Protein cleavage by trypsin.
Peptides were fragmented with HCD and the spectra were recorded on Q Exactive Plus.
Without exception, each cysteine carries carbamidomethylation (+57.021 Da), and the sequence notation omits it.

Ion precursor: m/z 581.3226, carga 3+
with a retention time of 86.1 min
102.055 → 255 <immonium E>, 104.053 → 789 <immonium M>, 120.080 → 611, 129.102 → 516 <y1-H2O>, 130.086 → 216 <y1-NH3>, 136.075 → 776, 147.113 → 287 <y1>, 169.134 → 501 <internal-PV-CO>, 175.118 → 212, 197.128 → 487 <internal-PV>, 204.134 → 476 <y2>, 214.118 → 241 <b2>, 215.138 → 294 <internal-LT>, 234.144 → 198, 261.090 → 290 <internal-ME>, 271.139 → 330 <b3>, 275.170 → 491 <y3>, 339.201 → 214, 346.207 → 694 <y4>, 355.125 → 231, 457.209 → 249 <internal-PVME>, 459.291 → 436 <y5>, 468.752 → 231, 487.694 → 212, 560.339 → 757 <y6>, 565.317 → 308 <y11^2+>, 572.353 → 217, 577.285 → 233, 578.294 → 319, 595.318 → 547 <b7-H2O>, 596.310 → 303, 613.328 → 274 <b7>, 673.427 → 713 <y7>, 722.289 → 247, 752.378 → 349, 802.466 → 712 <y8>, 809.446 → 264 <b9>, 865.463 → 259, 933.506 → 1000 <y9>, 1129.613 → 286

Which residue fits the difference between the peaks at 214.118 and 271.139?
The gap equals 57.021 and corresponds to glycine (G), which has a residue mass of 57.021.

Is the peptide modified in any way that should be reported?
Modifications to report: none.

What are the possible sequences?
VNGLGATPVMELTIAAGK
Posterior probability: 99%
Alternatives: none found